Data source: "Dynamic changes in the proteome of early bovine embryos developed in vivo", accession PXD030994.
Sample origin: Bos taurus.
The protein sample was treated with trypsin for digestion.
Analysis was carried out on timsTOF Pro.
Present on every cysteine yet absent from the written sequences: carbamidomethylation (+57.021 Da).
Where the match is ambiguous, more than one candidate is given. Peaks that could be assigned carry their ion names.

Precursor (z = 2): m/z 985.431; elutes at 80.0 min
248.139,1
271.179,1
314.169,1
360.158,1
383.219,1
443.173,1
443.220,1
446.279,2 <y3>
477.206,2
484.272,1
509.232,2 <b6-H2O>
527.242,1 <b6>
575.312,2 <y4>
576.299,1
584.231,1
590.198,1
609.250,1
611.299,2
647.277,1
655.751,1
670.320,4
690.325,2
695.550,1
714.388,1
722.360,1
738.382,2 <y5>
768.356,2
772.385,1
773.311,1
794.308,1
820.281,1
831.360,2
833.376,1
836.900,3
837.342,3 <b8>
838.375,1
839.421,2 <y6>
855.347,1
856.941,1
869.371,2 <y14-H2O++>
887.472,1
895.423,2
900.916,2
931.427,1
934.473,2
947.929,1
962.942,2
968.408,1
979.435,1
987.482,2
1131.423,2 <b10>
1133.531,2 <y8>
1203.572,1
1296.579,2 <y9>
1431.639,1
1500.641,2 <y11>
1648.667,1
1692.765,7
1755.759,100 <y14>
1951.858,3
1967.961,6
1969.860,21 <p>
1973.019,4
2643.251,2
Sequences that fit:
- DVPASGM[+15.9949]YFM[+15.9949]TYEWLK	confident, 99%
Modified residues: oxidation on M7 and oxidation on M10
Formula: C91H128N18O27S2
Monoisotopic mass: 1968.8638 Da
Intensity explained: 63%
Bonds covered: 9 of 15
Protein match: Mitochondrial carnitine/acylcarnitine carrier protein (SLC25A20, Q3SZA4)
Position in protein: 179-194
Order taken from the database: D1-V2, P3-S5, F9-M10, W14-K16